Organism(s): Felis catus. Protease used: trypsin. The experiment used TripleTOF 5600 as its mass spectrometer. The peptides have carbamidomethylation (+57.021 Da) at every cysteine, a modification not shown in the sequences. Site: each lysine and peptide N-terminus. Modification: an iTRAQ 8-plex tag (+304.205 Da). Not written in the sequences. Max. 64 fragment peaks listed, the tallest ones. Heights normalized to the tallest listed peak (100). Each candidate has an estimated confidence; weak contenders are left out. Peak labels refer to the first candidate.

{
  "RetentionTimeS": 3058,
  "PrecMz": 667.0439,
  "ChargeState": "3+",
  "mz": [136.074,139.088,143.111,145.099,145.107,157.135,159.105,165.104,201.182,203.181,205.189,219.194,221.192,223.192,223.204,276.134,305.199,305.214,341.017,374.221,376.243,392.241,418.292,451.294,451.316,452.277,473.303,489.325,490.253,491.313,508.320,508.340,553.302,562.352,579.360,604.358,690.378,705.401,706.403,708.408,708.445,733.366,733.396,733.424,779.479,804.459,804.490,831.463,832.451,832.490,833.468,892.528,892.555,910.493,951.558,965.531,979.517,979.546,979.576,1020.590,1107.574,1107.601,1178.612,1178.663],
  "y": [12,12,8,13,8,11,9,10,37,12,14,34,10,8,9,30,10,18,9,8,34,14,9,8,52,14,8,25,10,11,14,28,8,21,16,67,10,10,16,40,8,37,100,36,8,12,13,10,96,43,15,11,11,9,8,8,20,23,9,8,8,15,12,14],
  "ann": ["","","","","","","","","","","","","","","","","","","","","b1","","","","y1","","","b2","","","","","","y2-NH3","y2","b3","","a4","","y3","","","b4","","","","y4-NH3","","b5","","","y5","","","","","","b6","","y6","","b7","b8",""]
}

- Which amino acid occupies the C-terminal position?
  Lysine (K).

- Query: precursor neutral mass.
  From (m/z − 1.00728) × 3 we get 1998.110 Da.

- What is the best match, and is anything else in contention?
  ALDEVFQAIEQK 99%

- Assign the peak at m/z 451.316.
  It is y1 at m/z 451.316: the last residue (K), charge 1+.